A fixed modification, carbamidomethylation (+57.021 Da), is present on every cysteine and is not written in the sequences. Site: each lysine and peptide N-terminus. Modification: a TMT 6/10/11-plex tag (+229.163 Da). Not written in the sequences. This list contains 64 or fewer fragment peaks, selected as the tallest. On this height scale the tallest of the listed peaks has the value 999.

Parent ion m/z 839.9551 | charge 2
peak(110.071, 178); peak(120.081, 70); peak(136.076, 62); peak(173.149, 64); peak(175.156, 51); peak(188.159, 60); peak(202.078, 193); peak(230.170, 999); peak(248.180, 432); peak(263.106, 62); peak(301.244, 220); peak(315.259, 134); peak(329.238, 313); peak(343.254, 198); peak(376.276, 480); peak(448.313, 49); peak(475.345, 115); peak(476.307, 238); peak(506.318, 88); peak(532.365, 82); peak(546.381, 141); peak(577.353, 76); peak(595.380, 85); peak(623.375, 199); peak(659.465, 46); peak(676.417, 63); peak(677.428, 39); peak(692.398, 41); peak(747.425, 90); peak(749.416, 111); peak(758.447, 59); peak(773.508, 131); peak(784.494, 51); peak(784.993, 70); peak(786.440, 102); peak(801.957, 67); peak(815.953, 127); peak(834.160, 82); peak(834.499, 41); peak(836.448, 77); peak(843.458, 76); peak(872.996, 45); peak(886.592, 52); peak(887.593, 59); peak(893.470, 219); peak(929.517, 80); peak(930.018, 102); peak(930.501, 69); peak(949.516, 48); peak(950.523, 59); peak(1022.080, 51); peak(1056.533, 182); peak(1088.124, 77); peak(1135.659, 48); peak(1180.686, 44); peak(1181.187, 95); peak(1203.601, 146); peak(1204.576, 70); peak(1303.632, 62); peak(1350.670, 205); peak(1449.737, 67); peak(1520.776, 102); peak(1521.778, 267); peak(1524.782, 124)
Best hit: VFFYGSGCGVK
Certainty: confident
Monoisotopic mass: 1677.8954 Da | Explained intensity: 52% | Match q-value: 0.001 | Observed mass: 1677.896 Da
Fragment annotation: 230.17 (intact tag), 376.28 (y1), 329.24 (b1), 476.31 (b2), 301.24 (a1), 893.47 (y7), 1350.67 (y10), 623.38 (b3), 1056.53 (y8), 1203.60 (y9), 475.35 (y2), 749.42 (y5), 786.44 (b4), 595.38 (a3), 532.37 (y3), 836.45 (y6), 843.46 (b5), 1204.58 (b9), 120.08 (immonium F), 136.08 (immonium Y), 1303.63 (b10), 758.45 (a4), 448.31 (a2), 692.40 (y4)

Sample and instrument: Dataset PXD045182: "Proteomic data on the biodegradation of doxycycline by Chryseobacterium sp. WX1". Organism: Chryseobacterium sp. P567. The sample: strain: WX1; material: cells; time: 24 h; medium: doxycycline degradation medium. Proteolysis: trypsin. The fragmentation method was HCD, and the measurements were made on Orbitrap Exploris 480.